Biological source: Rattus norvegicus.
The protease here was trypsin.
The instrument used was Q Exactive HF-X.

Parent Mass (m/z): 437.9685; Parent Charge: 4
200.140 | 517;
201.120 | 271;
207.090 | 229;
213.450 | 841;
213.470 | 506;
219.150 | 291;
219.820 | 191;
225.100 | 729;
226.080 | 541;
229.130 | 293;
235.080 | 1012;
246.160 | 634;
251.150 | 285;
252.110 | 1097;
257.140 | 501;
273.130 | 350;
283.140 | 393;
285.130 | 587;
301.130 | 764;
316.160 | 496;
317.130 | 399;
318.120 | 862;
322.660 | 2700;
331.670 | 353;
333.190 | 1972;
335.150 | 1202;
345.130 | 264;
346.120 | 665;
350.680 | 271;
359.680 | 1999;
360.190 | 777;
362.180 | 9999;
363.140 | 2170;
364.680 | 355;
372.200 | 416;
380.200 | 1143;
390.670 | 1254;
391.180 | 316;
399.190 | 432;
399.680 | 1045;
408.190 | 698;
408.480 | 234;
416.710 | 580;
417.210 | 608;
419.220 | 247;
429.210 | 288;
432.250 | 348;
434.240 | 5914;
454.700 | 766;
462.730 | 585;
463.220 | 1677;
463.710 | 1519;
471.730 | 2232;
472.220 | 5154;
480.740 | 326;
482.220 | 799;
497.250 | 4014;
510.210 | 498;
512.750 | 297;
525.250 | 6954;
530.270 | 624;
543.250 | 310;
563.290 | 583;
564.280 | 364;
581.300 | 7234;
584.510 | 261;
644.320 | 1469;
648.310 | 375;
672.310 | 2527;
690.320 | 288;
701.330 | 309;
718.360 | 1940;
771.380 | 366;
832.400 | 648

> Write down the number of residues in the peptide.
14 amino acid residues.

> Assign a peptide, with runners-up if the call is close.
#1 ELHYFVQNHFTSAR 99%

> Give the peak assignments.
y2-NH3+ at 229.130, y2+ at 246.160, LH internal at 251.150, NH internal at 252.110, HY internal at 301.130, y3-NH3+ at 316.160, y3+ at 333.190, y6-H2O++ at 350.680, y6++ at 359.680, b3-H2O+ at 362.180, b3+ at 380.200, y7-NH3++ at 408.190, y7++ at 416.710, y4-NH3+ at 417.210, y4+ at 434.240, y8-H2O++ at 471.730, y8-NH3++ at 472.220, y8++ at 480.740, b4-H2O+ at 525.250, y9++ at 530.270, b4+ at 543.250, y5-H2O+ at 563.290, y5-NH3+ at 564.280, y5+ at 581.300, b5-H2O+ at 672.310, b5+ at 690.320, y6-NH3+ at 701.330, y6+ at 718.360, b6-H2O+ at 771.380, y7+ at 832.400

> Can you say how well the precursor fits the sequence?
From the calculated m/z, 437.9680, an error of +1.1 ppm follows.

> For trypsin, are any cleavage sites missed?
No, none.

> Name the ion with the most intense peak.
The peak at m/z 362.180 is assigned to b3-H2O+, which represents the first 3 residues (ELH), charge 1+ after loss of water.

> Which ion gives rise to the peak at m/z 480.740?
m/z 480.740: y8++, the last 8 residues (QNHFTSAR), charge 2+.